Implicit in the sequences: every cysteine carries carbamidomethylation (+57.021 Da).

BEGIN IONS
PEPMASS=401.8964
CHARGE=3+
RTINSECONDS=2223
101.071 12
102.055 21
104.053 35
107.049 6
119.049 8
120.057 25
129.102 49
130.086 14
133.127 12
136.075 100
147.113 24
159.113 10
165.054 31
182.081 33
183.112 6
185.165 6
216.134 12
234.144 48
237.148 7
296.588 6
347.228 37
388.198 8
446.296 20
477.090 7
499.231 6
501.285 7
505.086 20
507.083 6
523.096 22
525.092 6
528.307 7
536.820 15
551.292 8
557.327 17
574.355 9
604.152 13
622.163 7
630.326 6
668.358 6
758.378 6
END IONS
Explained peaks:
imm(Q) 101.071
imm(E) 102.055
imm(M) 104.053
y1-18 129.102
y1-17 130.086
y1 147.113
y2-18 216.134
y2 234.144
y3 347.228
b3 388.198
y4 446.296
b4 501.285
y9-17^2 528.307
y9^2 536.820
y5-17 557.327
y5 574.355
b5 630.326
b6 758.378
Putative peptide: MKQLEQVLSK (almost certain)
Mods: none | Calculated mass: 1202.6693 Da | Error: -1.6 ppm | Matched intensity: 50% | Protein: Transcription factor IIIB 90 kDa subunit (BRF1, Q92994) | Taxon: Homo sapiens | Precursor neutral mass: 1202.667 Da

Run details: Derived from Homo sapiens. Conditions of this sample: extract: whole proteome; method: triplex SILAC (light/medium/heavy), basic reversed-phase fractionation, Q Exactive; silac mix: light lenalidomide 1 uM, medium lenalidomide 10 uM, heavy DMSO; fraction: 08. Protein digestion was performed with trypsin. Peptides were fragmented with HCD.